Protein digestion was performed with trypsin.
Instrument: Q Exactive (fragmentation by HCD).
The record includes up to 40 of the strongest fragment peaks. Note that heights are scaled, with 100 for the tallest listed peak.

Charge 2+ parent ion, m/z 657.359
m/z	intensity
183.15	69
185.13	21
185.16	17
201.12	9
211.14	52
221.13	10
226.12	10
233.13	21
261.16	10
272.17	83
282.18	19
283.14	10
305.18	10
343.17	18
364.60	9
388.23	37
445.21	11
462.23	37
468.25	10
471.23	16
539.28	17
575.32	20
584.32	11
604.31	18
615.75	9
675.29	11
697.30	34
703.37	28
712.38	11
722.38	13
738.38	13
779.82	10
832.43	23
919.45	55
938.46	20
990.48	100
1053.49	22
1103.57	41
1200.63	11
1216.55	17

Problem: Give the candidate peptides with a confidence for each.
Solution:
* LPIASEVTDVNR: 99%

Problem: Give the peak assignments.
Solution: 183.15 (a2+), 185.13 (internal-IA), 201.12 (internal-VT), 211.14 (b2+), 282.18 (internal-PIA), 388.23 (y3+), 604.31 (y5+), 703.37 (y6+), 832.43 (y7+), 919.45 (y8+), 990.48 (y9+), 1103.57 (y10+), 1200.63 (y11+)

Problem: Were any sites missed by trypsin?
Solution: None.

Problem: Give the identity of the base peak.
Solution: It is y9+ at m/z 990.48: the last 9 residues (ASEVTDVNR), charge 1+.

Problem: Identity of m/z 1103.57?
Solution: The ion y10+ gives the peak at m/z 1103.57; it corresponds to the last 10 residues (IASEVTDVNR), charge 1+.